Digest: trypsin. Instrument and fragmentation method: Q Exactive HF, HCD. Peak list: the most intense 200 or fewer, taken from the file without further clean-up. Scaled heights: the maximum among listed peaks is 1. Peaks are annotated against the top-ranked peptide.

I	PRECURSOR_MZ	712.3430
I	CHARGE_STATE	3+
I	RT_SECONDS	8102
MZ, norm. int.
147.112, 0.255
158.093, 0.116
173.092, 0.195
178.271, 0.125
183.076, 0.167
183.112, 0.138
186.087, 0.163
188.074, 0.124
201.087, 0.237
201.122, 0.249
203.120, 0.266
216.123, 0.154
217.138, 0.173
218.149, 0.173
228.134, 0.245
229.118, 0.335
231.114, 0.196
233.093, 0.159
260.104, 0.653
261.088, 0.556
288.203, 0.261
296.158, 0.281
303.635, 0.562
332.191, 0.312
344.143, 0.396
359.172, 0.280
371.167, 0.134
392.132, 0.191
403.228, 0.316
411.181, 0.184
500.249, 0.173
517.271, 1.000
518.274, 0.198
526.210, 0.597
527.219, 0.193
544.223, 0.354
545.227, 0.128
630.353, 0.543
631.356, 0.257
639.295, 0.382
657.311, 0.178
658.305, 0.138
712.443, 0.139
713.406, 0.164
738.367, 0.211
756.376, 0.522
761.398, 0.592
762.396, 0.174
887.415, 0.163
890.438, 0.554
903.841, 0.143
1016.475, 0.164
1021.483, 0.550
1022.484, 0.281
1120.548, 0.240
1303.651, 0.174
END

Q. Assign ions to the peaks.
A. 517.271 is y5, 260.104 is internal MQ, 526.210 is b5-H2O, 761.398 is y7, 261.088 is internal ME, 890.438 is y8, 1021.483 is y9, 630.353 is y6, 756.376 is b7, 344.143 is internal LDD, 639.295 is b6-H2O, 544.223 is b5, 229.118 is internal LD, 403.228 is y4, 332.191 is y3, 296.158 is b3-H2O, 1022.484 is y9 isotope, 359.172 is internal VMQ, 203.120 is internal VM-CO, 631.356 is y6 isotope, 147.112 is y1, 201.122 is y2-NH3, 228.134 is internal QV, 1120.548 is y10, 201.087 is b2, 738.367 is b7-H2O, 518.274 is y5 isotope, 231.114 is internal VM, 173.092 is a2, 392.132 is internal MEM, 411.181 is b4-H2O, 657.311 is b6, 762.396 is y7 isotope, 500.249 is y5-NH3, 218.149 is y2, 183.076 is b2-H2O, 887.415 is b8, 186.087 is internal NA, 233.093 is internal ME-CO, 371.167 is internal NANA, 545.227 is b5 isotope, 158.093 is internal NA-CO

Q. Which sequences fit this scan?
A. EALDDIVMQVMEMINANAK
Assignment confidence: 99%
Close rivals: none close

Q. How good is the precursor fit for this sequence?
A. Calc. m/z 712.3442, error -1.7 ppm.

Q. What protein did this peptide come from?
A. Chondroitin sulfate synthase 1 (CHSY1, Q86X52, Homo sapiens), residues 403 to 421.